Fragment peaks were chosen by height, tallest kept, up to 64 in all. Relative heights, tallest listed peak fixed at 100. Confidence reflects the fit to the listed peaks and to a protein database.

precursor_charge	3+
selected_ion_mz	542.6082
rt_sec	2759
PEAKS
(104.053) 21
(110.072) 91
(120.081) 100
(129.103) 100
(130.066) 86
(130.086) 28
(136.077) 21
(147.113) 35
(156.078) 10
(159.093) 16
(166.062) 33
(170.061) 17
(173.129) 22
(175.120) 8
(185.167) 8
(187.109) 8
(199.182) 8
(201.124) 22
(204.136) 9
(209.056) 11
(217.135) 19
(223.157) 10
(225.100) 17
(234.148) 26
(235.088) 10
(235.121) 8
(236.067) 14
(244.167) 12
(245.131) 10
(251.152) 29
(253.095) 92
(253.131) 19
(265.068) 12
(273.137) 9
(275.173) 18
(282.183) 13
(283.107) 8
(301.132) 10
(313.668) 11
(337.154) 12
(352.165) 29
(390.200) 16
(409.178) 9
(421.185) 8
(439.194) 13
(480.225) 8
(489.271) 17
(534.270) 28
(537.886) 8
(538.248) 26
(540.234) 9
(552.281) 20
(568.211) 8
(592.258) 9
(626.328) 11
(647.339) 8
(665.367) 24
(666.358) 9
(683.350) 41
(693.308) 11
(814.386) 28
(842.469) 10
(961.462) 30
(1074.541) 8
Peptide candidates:
1. DHVSLIFMGHVDAGK - near certain, 99%
Elemental formula: C72H112N20O21S; Calculated mass: 1624.8032 Da; Precursor error: -0.2 ppm; Matched intensity: 61%; Taxon: Saccharomyces cerevisiae; Order not shown by the fragments: D1-H2
Peaks accounted for: [(104.053, "M immonium"), (110.072, "H immonium"), (120.081, "F immonium"), (129.103, "y1-H2O"), (130.086, "y1-NH3"), (147.113, "y1"), (173.129, "int(SL-CO)"), (187.109, "y2-NH3"), (201.124, "int(SL)"), (204.136, "y2"), (225.100, "a2"), (235.088, "b2-H2O"), (253.095, "b2"), (275.173, "y3"), (313.668, "y6 2+"), (352.165, "b3"), (390.200, "y4"), (421.185, "b4-H2O"), (439.194, "b4"), (489.271, "y5"), (534.270, "b5-H2O"), (552.281, "b5"), (626.328, "y6"), (665.367, "b6"), (683.350, "y7"), (814.386, "y8"), (961.462, "y9"), (1074.541, "y10")]

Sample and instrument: This one is from Saccharomyces cerevisiae. The sample: material: mitochondria; method: Orbitrap Exploris 480, DDA positive mode. Proteins were cut into peptides with trypsin.